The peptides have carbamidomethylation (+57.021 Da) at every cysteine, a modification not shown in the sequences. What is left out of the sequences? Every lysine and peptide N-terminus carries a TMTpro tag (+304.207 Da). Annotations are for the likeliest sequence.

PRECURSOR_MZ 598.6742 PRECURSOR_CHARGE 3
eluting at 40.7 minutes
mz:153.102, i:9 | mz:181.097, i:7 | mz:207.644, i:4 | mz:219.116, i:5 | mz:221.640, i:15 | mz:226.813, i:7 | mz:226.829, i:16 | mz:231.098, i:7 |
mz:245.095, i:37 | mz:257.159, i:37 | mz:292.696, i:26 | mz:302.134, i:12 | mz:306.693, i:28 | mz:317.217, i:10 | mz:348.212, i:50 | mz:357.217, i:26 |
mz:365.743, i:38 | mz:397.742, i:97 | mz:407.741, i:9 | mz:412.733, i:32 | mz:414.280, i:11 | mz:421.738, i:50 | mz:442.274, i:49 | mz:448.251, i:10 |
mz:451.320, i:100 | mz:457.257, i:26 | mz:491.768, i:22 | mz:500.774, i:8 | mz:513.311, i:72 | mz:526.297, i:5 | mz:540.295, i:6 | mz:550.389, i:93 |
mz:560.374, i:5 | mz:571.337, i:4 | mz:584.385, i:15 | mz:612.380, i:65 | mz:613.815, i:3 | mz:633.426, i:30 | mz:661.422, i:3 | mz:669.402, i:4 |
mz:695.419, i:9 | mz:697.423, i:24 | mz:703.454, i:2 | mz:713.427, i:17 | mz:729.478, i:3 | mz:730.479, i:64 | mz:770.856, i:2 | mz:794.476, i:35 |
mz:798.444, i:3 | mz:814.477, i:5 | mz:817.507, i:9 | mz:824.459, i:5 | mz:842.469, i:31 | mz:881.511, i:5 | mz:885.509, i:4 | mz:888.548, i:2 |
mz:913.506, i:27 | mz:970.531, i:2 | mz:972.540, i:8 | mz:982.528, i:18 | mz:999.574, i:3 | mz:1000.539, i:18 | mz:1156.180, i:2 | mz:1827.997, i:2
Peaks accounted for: 221.64 is b1++; 231.10 is internal TE; 245.10 is internal PM[Oxidation]; 257.16 is b2++; 302.13 is internal TEA; 306.69 is b3++; 348.21 is b4-H2O++; 357.22 is b4++; 365.74 is y4-CH4SO++; 397.74 is y4++; 412.73 is b5-H2O++; 414.28 is a1; 421.74 is b5++; 442.27 is b1; 448.25 is b6-H2O++; 451.32 is y1; 457.26 is b6++; 491.77 is b7-H2O++; 500.77 is b7++; 513.31 is b2; 540.30 is b8-H2O++; 550.39 is y2; 584.39 is a3; 612.38 is b3; 613.82 is b9-H2O++; 633.43 is y3-CH4SO; 695.42 is b4-H2O; 697.42 is y3; 713.43 is b4; 730.48 is y4-CH4SO; 794.48 is y4; 814.48 is a5; 817.51 is y5-CH4SO; 824.46 is b5-H2O; 842.47 is b5; 881.51 is y5; 885.51 is a6; 888.55 is y6-CH4SO; 913.51 is b6; 972.54 is a7; 982.53 is b7-H2O; 1000.54 is b7
Top candidate: HAVTEASPM[Oxidation]VK (firm)
PTMs: oxidation on M9 | Chemical formula: C66[13C]14H134N16[15N]4O23S | Calculated monoisotopic mass: 1793.0003 Da | Error: +0.3 ppm | Neutral mass: 1793.001 Da | Order not shown by the fragments: none

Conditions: The proteins had been digested by trypsin. Acquired on Orbitrap Fusion Lumos.